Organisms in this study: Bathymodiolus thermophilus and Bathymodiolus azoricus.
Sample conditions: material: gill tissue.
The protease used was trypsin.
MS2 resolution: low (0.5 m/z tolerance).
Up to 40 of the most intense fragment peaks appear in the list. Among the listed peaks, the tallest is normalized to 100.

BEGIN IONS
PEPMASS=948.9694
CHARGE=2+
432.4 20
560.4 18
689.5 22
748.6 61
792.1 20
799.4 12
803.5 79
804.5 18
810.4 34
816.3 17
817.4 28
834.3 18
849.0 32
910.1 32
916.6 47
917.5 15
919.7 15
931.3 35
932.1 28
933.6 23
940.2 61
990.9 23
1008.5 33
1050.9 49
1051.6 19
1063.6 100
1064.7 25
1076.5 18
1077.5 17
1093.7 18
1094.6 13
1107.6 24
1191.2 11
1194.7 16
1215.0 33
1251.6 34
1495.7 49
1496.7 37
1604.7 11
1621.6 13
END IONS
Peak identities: y4 (432.4) | y5 +Q (560.4) | y6 +E (689.5) | y7 +N (803.5) | y8 +I (916.6) | y9 +F (1063.6) | y10 +M (1194.7) | y11 +G (1251.6) | y13 +PF (1495.7) | y13^2 (748.6) | y14^2 +S (792.1) | y15^2 +N (849.0) | b8 (834.3) | b8-H2O (816.3) | b8-NH3 (817.4) | b10-H2O (1076.5) | b15-NH3 (1604.7) | prec-H2O^2 (940.2) | y7 isotope (804.5) | y8 isotope (917.5) | y9 isotope (1064.7) | y13 isotope (1496.7)
Best hit: VTNSPFGMFINEQGVTR
Posterior probability: 0.99
Monoisotopic mass: 1895.9200 Da
Precursor mass error: +2.2 ppm
Intensity explained: 63%
Cleavages seen: 11 of 16
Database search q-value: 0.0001
Order not fixed by the main ion series: V1-T2, P5-F6, G14-R17